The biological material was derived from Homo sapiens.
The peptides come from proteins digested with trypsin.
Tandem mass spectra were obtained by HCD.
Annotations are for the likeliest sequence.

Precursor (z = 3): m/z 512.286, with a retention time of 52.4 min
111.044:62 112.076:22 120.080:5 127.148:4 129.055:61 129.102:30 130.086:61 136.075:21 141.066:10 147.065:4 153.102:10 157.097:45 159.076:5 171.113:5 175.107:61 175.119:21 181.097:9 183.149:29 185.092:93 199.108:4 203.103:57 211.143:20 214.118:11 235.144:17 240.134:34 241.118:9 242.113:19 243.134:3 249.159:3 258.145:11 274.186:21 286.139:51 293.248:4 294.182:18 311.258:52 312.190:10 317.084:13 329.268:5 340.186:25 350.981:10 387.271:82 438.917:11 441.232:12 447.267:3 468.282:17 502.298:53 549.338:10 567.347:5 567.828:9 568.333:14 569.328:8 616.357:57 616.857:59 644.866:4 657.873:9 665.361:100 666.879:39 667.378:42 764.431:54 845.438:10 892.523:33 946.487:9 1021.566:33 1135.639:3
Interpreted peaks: y5 665.361, b2-H2O 185.092, y3 387.271, a2 175.107, y10++ M+1 616.857, b2 203.103, y10++ 616.357, y6 764.431, y4 502.298, b3-H2O 286.139, y11++ M+1 667.378, y11++ 666.879, int EK-H2O 240.134, y7 892.523, y8 1021.566, int PL-CO 183.149, int PLE 340.186, imm Y 136.075, y2 274.186, y1 175.119, int PL 211.143, int TPL-H2O 294.182, int PLEK 468.282, int TPLE 441.232, int EK 258.145, int TPL 312.190, y9++ 567.828, y11-H2O++ 657.873, int TP-H2O 181.097, int TP-CO 171.113, int PLEKV 567.347, int TP 199.108, int LE 243.134
Putative peptide: TTTPLEKVYDLVR (almost certain)
Modifications: none
Molecular formula: C69H115N17O22
Share of listed intensity explained: 67%
Cleavages seen: 11 of 12
Organism: Homo sapiens
Neutral mass: 1533.836 Da
Order not shown by the fragments: none